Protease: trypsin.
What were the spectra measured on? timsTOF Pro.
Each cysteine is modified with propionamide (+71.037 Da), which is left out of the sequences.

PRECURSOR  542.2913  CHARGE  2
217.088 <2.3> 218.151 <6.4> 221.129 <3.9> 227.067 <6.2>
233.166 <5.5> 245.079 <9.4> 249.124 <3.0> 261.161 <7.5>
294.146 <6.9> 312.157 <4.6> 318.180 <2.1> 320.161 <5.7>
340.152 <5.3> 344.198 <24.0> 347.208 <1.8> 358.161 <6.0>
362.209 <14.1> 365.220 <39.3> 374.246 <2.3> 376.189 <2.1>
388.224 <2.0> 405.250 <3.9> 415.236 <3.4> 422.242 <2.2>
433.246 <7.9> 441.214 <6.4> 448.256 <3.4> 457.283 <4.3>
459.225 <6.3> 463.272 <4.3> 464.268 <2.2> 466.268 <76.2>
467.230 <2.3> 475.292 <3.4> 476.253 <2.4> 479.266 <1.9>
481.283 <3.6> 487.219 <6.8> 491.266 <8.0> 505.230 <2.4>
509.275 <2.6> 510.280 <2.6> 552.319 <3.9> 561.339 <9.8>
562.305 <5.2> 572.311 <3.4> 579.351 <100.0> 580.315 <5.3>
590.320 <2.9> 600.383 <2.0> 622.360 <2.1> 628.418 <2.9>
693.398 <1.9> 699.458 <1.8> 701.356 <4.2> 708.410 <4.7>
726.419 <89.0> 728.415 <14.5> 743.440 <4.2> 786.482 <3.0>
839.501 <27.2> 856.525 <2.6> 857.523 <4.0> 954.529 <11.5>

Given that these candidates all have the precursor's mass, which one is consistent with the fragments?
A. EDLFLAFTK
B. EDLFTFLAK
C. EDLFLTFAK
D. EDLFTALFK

EDLFLTFAK, listed as C. A count of matched b and y ions gives 8 for A, 8 for B, 10 for C and 7 for D.

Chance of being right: 99%
Explained peaks: y2 218.15; int(TF-28) 221.13; b2-18 227.07; int(LF-28) 233.17; b2 245.08; int(TF) 249.12; int(LF) 261.16; int(TFA) 320.16; b3-18 340.15; int(FLT-18) 344.20; y3-18 347.21; b3 358.16; int(FLT) 362.21; y3 365.22; int(LFL) 374.25; int(DLF) 376.19; int(LTFA) 433.25; y4-18 448.26; y4 466.27; int(LFLT) 475.29; b4-18 487.22; b4 505.23; int(FLTF) 509.28; y5-18 561.34; y5 579.35; b6-18 701.36; y6-18 708.41; y6 726.42; y7 839.50; y8 954.53